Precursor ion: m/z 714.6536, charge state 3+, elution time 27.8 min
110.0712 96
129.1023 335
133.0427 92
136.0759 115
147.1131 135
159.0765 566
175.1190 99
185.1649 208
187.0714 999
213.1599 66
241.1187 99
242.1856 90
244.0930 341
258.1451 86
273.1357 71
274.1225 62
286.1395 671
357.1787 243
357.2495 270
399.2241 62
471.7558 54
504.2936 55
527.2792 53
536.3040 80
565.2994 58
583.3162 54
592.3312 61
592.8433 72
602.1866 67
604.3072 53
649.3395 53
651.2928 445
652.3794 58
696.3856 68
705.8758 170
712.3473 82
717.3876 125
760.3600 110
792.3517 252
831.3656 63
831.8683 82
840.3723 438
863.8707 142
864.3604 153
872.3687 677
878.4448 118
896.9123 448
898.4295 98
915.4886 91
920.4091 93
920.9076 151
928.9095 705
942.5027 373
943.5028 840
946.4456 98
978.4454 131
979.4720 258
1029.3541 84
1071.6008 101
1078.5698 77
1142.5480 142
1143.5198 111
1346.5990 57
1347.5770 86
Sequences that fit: {"DAVIC(cam)C(cam)SGHYTYPNM(ox)PLK": "confident"}
PTMs: carbamidomethylation on C5, carbamidomethylation on C6 and oxidation on M15 | Calculated monoisotopic mass: 2140.9380 Da | Share of listed intensity explained: 57% | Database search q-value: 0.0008 | Neutral mass: 2140.939 Da | Specificity: one end was not made by the enzyme
Annotated peaks:
110.0712 96 H immonium
129.1023 335 y1-H2O
133.0427 92 C(cam) immonium
136.0759 115 Y immonium
147.1131 135 y1
159.0765 566 a2
175.1190 99 ?
185.1649 208 int VI-CO
187.0714 999 b2
213.1599 66 int VI
241.1187 99 ?
242.1856 90 y2-H2O
244.0930 341 ?
258.1451 86 a3
273.1357 71 ?
274.1225 62 int IC(cam)
286.1395 671 b3
357.1787 243 ?
357.2495 270 y3
399.2241 62 b4
471.7558 54 ?
504.2936 55 ?
527.2792 53 ?
536.3040 80 ?
565.2994 58 ?
583.3162 54 ?
592.3312 61 ?
592.8433 72 ?
602.1866 67 ?
604.3072 53 ?
649.3395 53 ?
651.2928 445 ?
652.3794 58 ?
696.3856 68 ?
705.8758 170 ?
712.3473 82 ?
717.3876 125 ?
760.3600 110 ?
792.3517 252 y13 2+
831.3656 63 ?
831.8683 82 ?
840.3723 438 y14-CH4SO 2+
863.8707 142 ?
864.3604 153 ?
872.3687 677 y14 2+
878.4448 118 y7
896.9123 448 y15-CH4SO 2+
898.4295 98 ?
915.4886 91 y8-CH4SO
920.4091 93 ?
920.9076 151 ?
928.9095 705 y15 2+
942.5027 373 ?
943.5028 840 ?
946.4456 98 y16-CH4SO 2+
978.4454 131 y16 2+
979.4720 258 ?
1029.3541 84 ?
1071.6008 101 ?
1078.5698 77 ?
1142.5480 142 y9
1143.5198 111 ?
1346.5990 57 ?
1347.5770 86 ?

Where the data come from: This sample is of Scophthalmus maximus origin. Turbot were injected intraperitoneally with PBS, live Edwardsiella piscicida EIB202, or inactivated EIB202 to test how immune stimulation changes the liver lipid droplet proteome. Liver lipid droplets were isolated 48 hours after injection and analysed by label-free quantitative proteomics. Conditions of this sample: material: liver lipid droplets; time: 48 hours post-injection; treatment: PBS injection (control). Enzyme used for proteolysis: trypsin. How were the spectra acquired? On Q Exactive HF, using HCD.